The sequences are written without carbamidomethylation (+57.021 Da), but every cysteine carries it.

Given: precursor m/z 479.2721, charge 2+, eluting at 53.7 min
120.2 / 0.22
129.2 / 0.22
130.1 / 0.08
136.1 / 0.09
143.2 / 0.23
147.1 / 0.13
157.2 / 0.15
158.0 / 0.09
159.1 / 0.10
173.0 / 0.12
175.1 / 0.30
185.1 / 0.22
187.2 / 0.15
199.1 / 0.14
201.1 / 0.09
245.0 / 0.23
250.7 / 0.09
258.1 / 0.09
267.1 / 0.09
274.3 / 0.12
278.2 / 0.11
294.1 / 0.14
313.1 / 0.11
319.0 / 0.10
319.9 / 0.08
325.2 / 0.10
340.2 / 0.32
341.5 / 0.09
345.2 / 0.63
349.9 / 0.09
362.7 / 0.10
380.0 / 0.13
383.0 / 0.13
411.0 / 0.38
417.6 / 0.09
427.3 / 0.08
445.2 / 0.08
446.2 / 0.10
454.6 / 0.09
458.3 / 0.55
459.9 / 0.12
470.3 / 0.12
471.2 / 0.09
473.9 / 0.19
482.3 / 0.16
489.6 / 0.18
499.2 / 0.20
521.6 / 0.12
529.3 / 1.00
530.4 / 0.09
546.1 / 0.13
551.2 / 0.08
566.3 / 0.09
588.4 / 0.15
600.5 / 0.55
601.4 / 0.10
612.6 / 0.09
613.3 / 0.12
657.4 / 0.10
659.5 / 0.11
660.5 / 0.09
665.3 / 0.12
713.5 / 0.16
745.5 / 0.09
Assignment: EDLAAIGIR
Match confidence: 99%
Modifications: none; Chemical formula: C41H72N12O14; Calculated mass: 956.5291 Da; Error: +0.6 ppm; Backbone bonds with an ion: 6 of 8; Protein's organism: Methylorubrum extorquens; Measured neutral mass: 956.530 Da; Order not shown by the fragments: E1-D2, G7-I8
Identified fragments:
- y1+, 175.1
- b2+, 245.0
- b3-H2O+, 340.2
- y3+, 345.2
- y4+, 458.3
- p-H2O++, 470.3
- y5+, 529.3
- y5+ iso1, 530.4
- y6+, 600.5
- y6+ iso1, 601.4
- b6+, 613.3
- y7+, 713.5

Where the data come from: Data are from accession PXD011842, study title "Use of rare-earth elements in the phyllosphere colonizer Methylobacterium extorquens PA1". The origin of the sample is Methylorubrum extorquens PA1. Experimental condition: strain: PA1; material: bacterial cells; setting: in planta (Arabidopsis thaliana phyllosphere). Enzymatic digestion was performed using trypsin. Fragment spectra were generated by HCD and measured on Orbitrap Fusion. Fragment masses are of low resolution, good to about 0.5 m/z.